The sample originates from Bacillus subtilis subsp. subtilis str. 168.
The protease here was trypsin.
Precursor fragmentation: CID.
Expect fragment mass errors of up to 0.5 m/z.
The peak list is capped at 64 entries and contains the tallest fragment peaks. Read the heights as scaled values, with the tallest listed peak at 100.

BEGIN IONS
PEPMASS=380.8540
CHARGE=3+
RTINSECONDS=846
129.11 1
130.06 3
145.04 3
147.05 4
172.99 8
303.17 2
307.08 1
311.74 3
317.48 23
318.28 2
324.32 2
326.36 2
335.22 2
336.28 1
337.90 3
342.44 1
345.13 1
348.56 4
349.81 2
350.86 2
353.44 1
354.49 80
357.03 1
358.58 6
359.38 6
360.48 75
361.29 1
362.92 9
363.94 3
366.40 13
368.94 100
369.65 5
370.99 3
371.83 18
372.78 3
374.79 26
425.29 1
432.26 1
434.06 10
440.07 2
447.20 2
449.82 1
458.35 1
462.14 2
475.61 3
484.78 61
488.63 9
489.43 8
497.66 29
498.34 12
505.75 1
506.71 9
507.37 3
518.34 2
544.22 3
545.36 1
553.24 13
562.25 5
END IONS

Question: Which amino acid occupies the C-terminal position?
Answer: Lysine (K).

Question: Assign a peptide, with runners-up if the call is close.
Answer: (carb)-ETMTIHHTK [0.85]

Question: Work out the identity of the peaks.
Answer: {"130.06": "y1-NH3", "145.04": "a1", "147.05": "y1", "172.99": "b1", "368.94": "y6 2+", "434.06": "y7 2+", "484.78": "y8 2+", "488.63": "b8-H2O 2+", "497.66": "b8 2+"}

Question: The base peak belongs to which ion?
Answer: m/z 368.94: y6 2+, the last 6 residues (TIHHTK), charge 2+.

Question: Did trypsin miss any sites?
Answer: No site was missed.

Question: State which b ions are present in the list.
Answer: b1 and b8.